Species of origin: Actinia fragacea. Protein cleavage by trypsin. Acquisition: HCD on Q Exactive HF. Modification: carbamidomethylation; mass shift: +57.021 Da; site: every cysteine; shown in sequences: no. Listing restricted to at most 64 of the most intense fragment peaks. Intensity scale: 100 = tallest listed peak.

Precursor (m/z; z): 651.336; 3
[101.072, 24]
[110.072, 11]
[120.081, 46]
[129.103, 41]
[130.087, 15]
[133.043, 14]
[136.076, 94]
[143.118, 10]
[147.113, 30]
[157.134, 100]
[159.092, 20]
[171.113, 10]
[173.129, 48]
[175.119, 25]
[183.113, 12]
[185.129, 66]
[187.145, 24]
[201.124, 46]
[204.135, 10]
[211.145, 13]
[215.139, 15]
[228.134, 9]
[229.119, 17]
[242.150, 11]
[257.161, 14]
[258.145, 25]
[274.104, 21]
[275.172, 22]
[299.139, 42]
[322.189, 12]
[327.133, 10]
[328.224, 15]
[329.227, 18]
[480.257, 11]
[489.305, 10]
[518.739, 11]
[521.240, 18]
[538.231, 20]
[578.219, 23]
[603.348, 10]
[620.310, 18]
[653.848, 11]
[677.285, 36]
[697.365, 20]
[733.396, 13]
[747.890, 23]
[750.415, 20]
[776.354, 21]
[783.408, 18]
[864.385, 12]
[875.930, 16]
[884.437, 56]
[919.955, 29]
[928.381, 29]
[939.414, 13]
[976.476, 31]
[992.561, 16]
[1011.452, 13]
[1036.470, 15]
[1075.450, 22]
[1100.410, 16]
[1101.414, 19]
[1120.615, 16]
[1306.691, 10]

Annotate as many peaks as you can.
101.072 is imm Q; 120.081 is imm F; 129.103 is y1-H2O; 130.087 is y1-NH3; 147.113 is y1; 157.134 is a2; 159.092 is imm W; 185.129 is b2; 257.161 is y2-H2O; 258.145 is y2-NH3; 274.104 is internal ASD; 275.172 is y2; 489.305 is y4; 603.348 is y5; 653.848 is y10^2+; 697.365 is y11^2+; 733.396 is y6-NH3; 747.890 is y12^2+; 750.415 is y6; 783.408 is y13^2+; 875.930 is y15-NH3^2+; 884.437 is y15^2+; 919.955 is y16^2+; 992.561 is y8; 1120.615 is y9; 1306.691 is y10

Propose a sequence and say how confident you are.
LASDATSWQNKFNTLQK
Confidence: secure

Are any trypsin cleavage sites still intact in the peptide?
1 altogether: after K11.